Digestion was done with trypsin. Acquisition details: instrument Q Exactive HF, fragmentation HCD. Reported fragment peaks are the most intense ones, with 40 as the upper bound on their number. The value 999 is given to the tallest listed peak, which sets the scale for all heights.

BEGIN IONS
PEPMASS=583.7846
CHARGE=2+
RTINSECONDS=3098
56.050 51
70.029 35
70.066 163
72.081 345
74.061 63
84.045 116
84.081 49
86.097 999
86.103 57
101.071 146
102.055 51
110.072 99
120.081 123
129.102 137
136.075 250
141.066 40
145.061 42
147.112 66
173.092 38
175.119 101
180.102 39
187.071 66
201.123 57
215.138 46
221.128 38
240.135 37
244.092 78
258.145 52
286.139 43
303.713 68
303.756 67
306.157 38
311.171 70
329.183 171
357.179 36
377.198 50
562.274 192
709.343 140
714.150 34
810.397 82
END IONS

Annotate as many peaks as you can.
175.12 y1
306.16 y2
377.20 y3
562.27 y5
709.34 y6
810.40 y7
187.07 b2
244.09 b3
357.18 b4
329.18 a4
215.14 int(LT)
286.14 int(N(deam)GL)
74.06 Imm-T
84.05 Imm-Q-NH3
86.10 Imm-L/I
101.07 Imm-Q
120.08 Imm-F

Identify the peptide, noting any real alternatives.
- AN(deam)GLTFGQAMR [0.98]

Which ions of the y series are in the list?
y1, y2, y3, y5, y6 and y7.

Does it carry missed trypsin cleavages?
None present.

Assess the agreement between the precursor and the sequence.
The m/z calculates to 583.7848, so the error is -0.3 ppm.

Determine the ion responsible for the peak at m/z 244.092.
That peak, m/z 244.092, is b3: the first 3 residues (ANG), charge 1+.